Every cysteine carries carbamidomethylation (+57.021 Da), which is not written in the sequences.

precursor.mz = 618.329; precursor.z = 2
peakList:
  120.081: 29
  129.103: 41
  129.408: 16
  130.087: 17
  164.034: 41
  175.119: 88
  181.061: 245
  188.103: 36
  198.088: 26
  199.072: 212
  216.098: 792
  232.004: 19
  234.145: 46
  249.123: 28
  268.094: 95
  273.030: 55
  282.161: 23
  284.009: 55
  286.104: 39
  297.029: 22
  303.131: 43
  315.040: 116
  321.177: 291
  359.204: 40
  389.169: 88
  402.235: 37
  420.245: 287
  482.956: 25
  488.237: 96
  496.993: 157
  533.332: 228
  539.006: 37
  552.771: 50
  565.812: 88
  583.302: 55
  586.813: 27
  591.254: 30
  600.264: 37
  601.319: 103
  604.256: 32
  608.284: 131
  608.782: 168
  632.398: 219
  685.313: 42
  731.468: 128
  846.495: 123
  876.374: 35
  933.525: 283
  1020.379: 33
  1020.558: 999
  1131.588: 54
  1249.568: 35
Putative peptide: SQSSDVVIVSSK
Certainty: high, 99%
Chemical formula: C51H90N14O21
Theoretical neutral mass: 1234.6405 Da
Matched intensity: 69%
Bond coverage: 9 of 11
Protein's organism: Homo sapiens
Observed mass: 1234.643 Da
Annotated peaks: y(1)-18 at 129.103, y(1)-17 at 130.087, a(2) at 188.103, b(2)-18 at 198.088, b(2)-17 at 199.072, b(2) at 216.098, y(2) at 234.145, b(3)-17 at 286.104, b(3) at 303.131, y(3) at 321.177, internal SSDV at 389.169, y(4)-18 at 402.235, y(4) at 420.245, y(5) at 533.332, y(11)-18^2+ at 565.812, b(6) at 604.256, y(6) at 632.398, b(7)-18 at 685.313, y(7) at 731.468, y(8) at 846.495, y(9) at 933.525, y(10) at 1020.558, y(11)-17 at 1131.588

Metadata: This one is from Homo sapiens. These are HCD spectra.